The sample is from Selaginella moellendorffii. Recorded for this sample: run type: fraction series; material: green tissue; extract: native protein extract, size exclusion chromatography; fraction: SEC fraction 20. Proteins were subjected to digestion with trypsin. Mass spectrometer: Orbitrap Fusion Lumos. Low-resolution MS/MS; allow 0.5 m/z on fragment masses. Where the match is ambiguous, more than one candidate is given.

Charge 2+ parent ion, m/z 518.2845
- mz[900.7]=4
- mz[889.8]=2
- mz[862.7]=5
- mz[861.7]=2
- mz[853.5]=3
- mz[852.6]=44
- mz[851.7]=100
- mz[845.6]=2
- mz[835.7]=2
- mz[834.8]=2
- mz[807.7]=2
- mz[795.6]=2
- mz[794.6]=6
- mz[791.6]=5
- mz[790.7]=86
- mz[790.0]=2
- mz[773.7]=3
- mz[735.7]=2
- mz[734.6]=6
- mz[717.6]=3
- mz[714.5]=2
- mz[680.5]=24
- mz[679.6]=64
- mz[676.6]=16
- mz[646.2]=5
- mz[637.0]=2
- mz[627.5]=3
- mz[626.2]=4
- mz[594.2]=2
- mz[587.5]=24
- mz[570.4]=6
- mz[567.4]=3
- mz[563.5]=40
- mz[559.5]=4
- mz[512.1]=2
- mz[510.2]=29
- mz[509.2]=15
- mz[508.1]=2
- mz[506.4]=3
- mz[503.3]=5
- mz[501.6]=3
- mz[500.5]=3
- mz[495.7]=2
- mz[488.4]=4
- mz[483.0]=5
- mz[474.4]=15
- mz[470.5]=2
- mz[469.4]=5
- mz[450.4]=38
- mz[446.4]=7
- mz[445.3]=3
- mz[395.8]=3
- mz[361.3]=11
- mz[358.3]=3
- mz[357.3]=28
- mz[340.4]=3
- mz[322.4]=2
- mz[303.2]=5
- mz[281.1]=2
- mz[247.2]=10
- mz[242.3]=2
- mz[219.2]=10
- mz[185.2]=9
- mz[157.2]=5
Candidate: AIGDPIFFR
Certainty: high, 99%
PTMs: none | Elemental formula: C50H74N12O12 | Theoretical neutral mass: 1034.5549 Da | Precursor mass error: -0.5 ppm | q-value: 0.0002 | Order taken from the database: P5-I6
Annotation: y7 = 851.7, y5 = 679.6, y7 isotope = 852.6, b4 = 357.3, y5 isotope = 680.5, precursor-H2O++ = 509.2, b2 = 185.2, y6 = 794.6, y8++ = 483.0, y3 = 469.4, b6 = 567.4, b4 isotope = 358.3, b7 = 714.5, b3 = 242.3, b8 = 861.7, y3 isotope = 470.5, y2 = 322.4, y6 isotope = 795.6